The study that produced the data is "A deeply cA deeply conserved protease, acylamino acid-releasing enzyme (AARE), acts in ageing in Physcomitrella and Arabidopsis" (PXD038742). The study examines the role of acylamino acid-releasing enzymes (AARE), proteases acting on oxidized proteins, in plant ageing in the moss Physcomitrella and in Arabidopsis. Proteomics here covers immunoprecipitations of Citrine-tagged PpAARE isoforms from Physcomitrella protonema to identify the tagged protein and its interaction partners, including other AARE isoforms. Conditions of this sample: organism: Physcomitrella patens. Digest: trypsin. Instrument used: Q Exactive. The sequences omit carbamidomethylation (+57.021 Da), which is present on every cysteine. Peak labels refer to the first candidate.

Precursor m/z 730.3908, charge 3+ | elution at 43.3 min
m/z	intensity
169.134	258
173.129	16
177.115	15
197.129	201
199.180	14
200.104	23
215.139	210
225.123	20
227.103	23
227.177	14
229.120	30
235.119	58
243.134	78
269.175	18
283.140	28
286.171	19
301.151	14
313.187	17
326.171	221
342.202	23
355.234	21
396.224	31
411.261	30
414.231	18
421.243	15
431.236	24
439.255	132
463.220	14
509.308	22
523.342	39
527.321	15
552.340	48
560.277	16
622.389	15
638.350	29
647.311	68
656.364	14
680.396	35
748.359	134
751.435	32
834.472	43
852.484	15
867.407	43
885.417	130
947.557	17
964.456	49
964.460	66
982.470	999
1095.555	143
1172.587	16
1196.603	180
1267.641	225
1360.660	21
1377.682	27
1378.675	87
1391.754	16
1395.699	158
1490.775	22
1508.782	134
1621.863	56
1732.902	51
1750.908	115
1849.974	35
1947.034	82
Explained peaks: 431.236 y3 +QQR; 560.277 y4 +E; 647.311 y5 +S; 748.359 y6 +T; 885.417 y7 +H; 982.470 y8 +P; 1095.555 y9 +L; 1196.603 y10 +T; 1267.641 y11 +A; 1395.699 y12 +Q; 1508.782 y13 +L; 1621.863 y14 +L; 1750.908 y15 +E; 1849.974 y16 +V; 1947.034 y17 +P; 243.134 b2 +EI; 439.255 b4 +PV; 867.407 y7-18; 964.460 y8-18; 1377.682 y12-18; 1378.675 y12-17; 1490.775 y13-18; 1732.902 y15-18; 225.123 b2-18; 421.243 b4-18; 215.139 a2; 411.261 a4; 169.134 int. PV-28; 197.129 int. PV; 199.180 int. LL-28; 200.104 int. QA; 227.177 int. LL; 229.120 int. VE; 235.119 int. PH; 283.140 int. QAT-18; 301.151 int. QAT; 313.187 int. LQA; 326.171 int. PVE; 342.202 int. VEL; 355.234 int. LLQ; 552.340 int. PVELL; 680.396 int. PVELLQ
Proposed sequence: EIPVELLQATLPHTSEQQR - confident, 99%
Calculated mass: 2188.1488 Da
Mass error: +0.8 ppm
Matched intensity: 90%
Measured neutral mass: 2188.151 Da
Order not shown by the fragments: E1-I2, Q17-R19